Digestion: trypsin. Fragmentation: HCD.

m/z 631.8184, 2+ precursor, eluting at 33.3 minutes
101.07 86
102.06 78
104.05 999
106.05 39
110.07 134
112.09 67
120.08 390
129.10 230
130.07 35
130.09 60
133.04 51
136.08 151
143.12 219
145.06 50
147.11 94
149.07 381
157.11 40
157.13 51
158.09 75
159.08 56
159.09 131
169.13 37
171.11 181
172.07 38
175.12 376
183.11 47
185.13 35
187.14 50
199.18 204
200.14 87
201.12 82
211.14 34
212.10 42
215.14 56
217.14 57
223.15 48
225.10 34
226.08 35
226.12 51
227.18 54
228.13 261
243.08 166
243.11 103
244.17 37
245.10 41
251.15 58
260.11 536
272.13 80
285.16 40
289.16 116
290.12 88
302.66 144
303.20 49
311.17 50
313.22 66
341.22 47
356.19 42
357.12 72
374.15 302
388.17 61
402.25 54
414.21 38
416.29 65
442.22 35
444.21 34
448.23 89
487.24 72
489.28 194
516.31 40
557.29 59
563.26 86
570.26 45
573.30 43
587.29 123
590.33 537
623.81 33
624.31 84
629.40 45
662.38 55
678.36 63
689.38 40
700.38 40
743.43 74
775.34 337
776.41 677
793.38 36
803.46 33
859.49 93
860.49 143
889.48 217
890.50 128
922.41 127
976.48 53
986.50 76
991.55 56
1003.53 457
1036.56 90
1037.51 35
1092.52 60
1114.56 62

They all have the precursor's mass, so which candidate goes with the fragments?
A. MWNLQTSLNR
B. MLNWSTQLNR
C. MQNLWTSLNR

C; MQNLWTSLNR. Matching the b and y ions to the spectrum gives 5 for A, 3 for B and 11 for C.

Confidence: near certain, 99%
Explained peaks: 101.07 (Q immonium), 104.05 (M immonium), 112.09 (R-NH3 immonium), 157.11 (y1-H2O+), 158.09 (y1-NH3+), 159.09 (W immonium), 175.12 (y1+), 183.11 (internal-SL-H2O), 200.14 (internal-NL-CO), 201.12 (internal-SL), 228.13 (internal-NL), 243.08 (b2-NH3+), 243.11 (internal-QN), 260.11 (b2+), 272.13 (y2-NH3+), 289.16 (y2+), 356.19 (internal-QNL), 357.12 (b3-NH3+), 374.15 (b3+), 402.25 (y3+), 414.21 (internal-NLW), 487.24 (b4+), 489.28 (y4+), 557.29 (y9-H2O++), 573.30 (y5-NH3+), 590.33 (y5+), 776.41 (y6+), 889.48 (y7+), 986.50 (y8-NH3+), 1003.53 (y8+), 1114.56 (y9-NH3+)